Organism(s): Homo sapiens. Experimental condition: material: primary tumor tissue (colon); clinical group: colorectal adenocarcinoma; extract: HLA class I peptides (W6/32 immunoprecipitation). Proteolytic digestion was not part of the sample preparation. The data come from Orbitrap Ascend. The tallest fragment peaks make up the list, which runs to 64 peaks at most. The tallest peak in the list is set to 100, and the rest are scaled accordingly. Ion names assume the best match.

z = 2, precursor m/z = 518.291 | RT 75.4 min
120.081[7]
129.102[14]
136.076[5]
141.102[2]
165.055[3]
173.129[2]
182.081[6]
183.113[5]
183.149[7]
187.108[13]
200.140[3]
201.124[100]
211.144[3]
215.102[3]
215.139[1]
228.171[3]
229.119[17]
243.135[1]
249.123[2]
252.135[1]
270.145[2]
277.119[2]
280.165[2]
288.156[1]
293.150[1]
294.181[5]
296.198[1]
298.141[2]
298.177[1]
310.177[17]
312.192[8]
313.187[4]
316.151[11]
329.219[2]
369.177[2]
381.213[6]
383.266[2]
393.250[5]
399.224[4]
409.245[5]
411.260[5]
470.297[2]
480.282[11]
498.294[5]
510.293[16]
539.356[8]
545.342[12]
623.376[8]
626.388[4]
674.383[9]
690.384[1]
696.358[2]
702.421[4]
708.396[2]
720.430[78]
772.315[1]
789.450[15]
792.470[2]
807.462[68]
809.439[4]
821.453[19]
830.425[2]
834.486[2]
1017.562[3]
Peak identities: 182.081 -> y1, 310.177 -> y2, 409.245 -> y3, 510.293 -> y4, 623.376 -> y5, 312.192 -> y5²⁺, 720.430 -> y6, 807.462 -> y7, 229.119 -> b2, 316.151 -> b3, 293.150 -> y2-NH3, 702.421 -> y6-H2O, 789.450 -> y7-H2O, 298.141 -> b3-H2O, 708.396 -> b7-H2O, 201.124 -> a2, 288.156 -> a3, 183.149 -> int(PI-CO), 211.144 -> int(PI), 215.139 -> int(IT), 228.171 -> int(VK), 280.165 -> int(LSP-H2O), 298.177 -> int(LSP), 329.219 -> int(TVK), 399.224 -> int(SPIT), 411.260 -> int(LSPI), 539.356 -> int(PITVK), 136.076 -> Y immonium
Candidate: DLSPITVKY
Conf.: 0.99
Modifications: none | Chemical formula: C48H78N10O15 | Calculated monoisotopic mass: 1034.5648 Da | Share of listed intensity explained: 71% | Organism: Homo sapiens | Order not shown by the fragments: D1-L2